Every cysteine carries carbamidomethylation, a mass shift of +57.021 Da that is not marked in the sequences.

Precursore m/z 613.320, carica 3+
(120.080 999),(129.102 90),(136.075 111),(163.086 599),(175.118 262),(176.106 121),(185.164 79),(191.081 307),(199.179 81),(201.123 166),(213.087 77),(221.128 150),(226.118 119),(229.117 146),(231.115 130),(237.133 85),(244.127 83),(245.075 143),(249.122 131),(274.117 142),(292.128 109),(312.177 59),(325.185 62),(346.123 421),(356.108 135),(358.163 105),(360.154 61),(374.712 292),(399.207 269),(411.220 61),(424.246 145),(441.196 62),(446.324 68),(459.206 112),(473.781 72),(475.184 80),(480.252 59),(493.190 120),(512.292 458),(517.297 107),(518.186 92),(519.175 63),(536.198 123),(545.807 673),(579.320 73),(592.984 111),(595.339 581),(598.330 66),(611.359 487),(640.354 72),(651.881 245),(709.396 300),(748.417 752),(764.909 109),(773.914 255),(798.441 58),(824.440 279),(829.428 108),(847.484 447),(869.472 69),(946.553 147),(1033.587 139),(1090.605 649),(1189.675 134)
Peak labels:
immonium F	120.080
a1	163.086
y1	175.118
b1	191.081
internal LS	201.123
internal VGS-H2O	226.118
internal DL	229.117
internal VH	237.133
internal VGS	244.127
internal ED	245.075
b2-H2O	274.117
b2	292.128
y2	312.177
internal TED	346.123
y6++	374.712
y3	399.207
y7++	424.246
internal TEDL	459.206
y8++	473.781
y4	512.292
y9++	517.297
b4-H2O	518.186
b4	536.198
y10++	545.807
y11++	595.339
y5	611.359
y12++	651.881
y13++	709.396
y6	748.417
y14-H2O++	764.909
y14++	773.914
y15++	824.440
y7	847.484
y8	946.553
y9	1033.587
y10	1090.605
y11	1189.675
Suggested sequence: (+43.01)-FTEDLVGSVVHVLSHR, probability 99%
Theoretical neutral mass: 1836.9482 Da | Matched intensity: 81% | Backbone bonds with an ion: 15 of 15 | Protein match: MTOR-associated protein MEAK7 (MEAK7, Q6P9B6) | Protein positions: 129-144 | Organism: Homo sapiens | Precursor neutral mass: 1836.938 Da

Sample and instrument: The sample was obtained from Homo sapiens. Experimental condition: run type: fraction series; strain: HEK293; material: cells; dose: 1 mg peptide; fraction: 03. Digestion: trypsin. Precursor fragmentation: HCD.